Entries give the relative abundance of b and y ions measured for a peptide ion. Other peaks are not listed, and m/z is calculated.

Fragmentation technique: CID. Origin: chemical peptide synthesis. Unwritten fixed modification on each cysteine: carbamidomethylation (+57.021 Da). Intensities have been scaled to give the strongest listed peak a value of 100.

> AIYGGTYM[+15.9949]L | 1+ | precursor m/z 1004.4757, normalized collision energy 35
820.355 | 100 = y7; 873.381 | 36 = b8; 657.291 | 29 = y6; 726.346 | 20 = b7; 442.201 | 12 = y3;
563.282 | 8 = b6; 543.248 | 5 = y4; 462.235 | 3 = b5; 600.270 | 3 = y5; 405.213 | 2 = b4;
348.192 | 1 = b3

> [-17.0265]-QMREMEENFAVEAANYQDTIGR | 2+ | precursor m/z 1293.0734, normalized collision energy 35
1108.538 | 100 = y10; 1477.609 | 95 = b12; 446.272 | 61 = y4; 1249.498 | 61 = b10; 1668.798 | 44 = y15;
917.349 | 43 = b7; 788.307 | 42 = b6; 1237.581 | 41 = y11; 1348.566 | 36 = b11; 1407.686 | 29 = y13;
1797.840 | 26 = y16; 1178.460 | 24 = b9; 1037.501 | 23 = y9; 1336.649 | 21 = y12; 1554.755 | 21 = y14;
1031.392 | 20 = b8; 1619.683 | 20 = b14; 966.464 | 18 = y8; 1548.646 | 17 = b13; 1733.726 | 15 = b15;
852.421 | 12 = y7; 1172.037 | 12 = y20 2+; 561.299 | 9 = y5; 528.224 | 8 = b4; 659.264 | 8 = b5;
1896.789 | 8 = b16; 399.181 | 5 = b3; 689.358 | 5 = y6; 1926.883 | 5 = y17; 1120.965 | 3 = b19 2+;
1177.507 | 3 = b20 2+; 1206.018 | 3 = b21 2+; 674.787 | 2 = b11 2+; 834.902 | 2 = y15 2+; 899.424 | 2 = y16 2+;
948.898 | 2 = b16 2+; 1029.465 | 2 = y18 2+; 739.308 | 1 = b12 2+; 867.367 | 1 = b15 2+; 1012.927 | 1 = b17 2+;
1093.987 | 1 = y19 2+

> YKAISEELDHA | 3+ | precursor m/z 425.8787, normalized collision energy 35
455.225 | 100 = y4; 584.267 | 73 = y5; 411.206 | 63 = b7 2+; 342.141 | 59 = y3; 346.684 | 53 = b6 2+;
400.675 | 45 = y7 2+; 476.287 | 32 = b4; 563.319 | 23 = b5; 692.361 | 18 = b6; 292.166 | 17 = b2;
556.783 | 16 = y10 2+; 467.748 | 15 = b8 2+; 228.116 | 11 = y4 2+; 821.404 | 11 = b7; 492.735 | 10 = y9 2+;
357.159 | 9 = y6 2+; 713.310 | 8 = y6; 227.114 | 7 = y2; 282.163 | 7 = b5 2+; 593.791 | 7 = b10 2+;
457.217 | 5 = y8 2+; 800.342 | 5 = y7; 525.261 | 3 = b9 2+; 363.203 | 1 = b3

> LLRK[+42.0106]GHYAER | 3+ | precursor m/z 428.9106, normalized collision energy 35
538.262 | 100 = y4; 374.235 | 85 = b6 2+; 375.199 | 61 = y3; 586.320 | 48 = y9 2+; 529.778 | 47 = y8 2+;
455.767 | 31 = b7 2+; 555.806 | 21 = b9 2+; 175.119 | 16 = y1; 451.728 | 15 = y7 2+; 338.164 | 13 = y5 2+;
491.285 | 13 = b8 2+; 610.404 | 11 = b5; 747.462 | 8 = b6; 304.162 | 7 = y2; 675.321 | 4 = y5;
227.175 | 3 = b2; 269.635 | 3 = y4 2+; 366.675 | 3 = y6 2+; 383.277 | 3 = b3; 305.705 | 1 = b5 2+;
553.382 | 1 = b4; 732.342 | 1 = y6

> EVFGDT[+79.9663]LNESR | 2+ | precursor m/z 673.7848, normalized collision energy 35
559.729 | 100 = y9 2+; 505.237 | 26 = y4; 971.383 | 17 = y8; 486.195 | 12 = y8 2+; 262.151 | 10 = y2;
1118.451 | 8 = y9; 391.194 | 7 = y3; 799.335 | 6 = y6; 609.264 | 5 = y10 2+; 618.321 | 5 = y5;
914.362 | 3 = y7; 229.118 | 2 = b2; 729.249 | 2 = b6; 842.333 | 2 = b7; 956.376 | 2 = b8;
1085.419 | 2 = b9; 376.187 | 1 = b3; 548.235 | 1 = b5

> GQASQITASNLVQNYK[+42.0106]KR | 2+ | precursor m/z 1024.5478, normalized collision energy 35
1463.797 | 100 = y12; 1291.712 | 79 = y10; 878.484 | 69 = y6; 1362.749 | 54 = y11; 977.553 | 44 = y7;
1204.680 | 37 = y9; 932.008 | 30 = y16 2+; 1576.881 | 29 = y13; 750.426 | 28 = y5; 896.489 | 26 = y15 2+;
636.383 | 19 = y4; 1090.637 | 19 = y8; 844.416 | 15 = b9; 852.973 | 13 = y14 2+; 473.319 | 11 = y3;
788.944 | 10 = y13 2+; 958.459 | 10 = b10; 1170.611 | 9 = b12; 585.299 | 8 = b6; 996.037 | 8 = y17 2+;
1873.977 | 8 = b17; 757.384 | 7 = b8; 1071.543 | 7 = b11; 1575.776 | 7 = b15; 732.402 | 6 = y12 2+;
1412.713 | 6 = b14; 686.347 | 5 = b7; 873.444 | 4 = b16 2+; 1791.971 | 4 = y15; 303.214 | 2 = y2;
472.215 | 2 = b5; 646.359 | 2 = y10 2+; 937.492 | 2 = b17 2+; 1298.670 | 2 = b13; 1704.939 | 2 = y14;
1745.882 | 2 = b16; 681.878 | 1 = y11 2+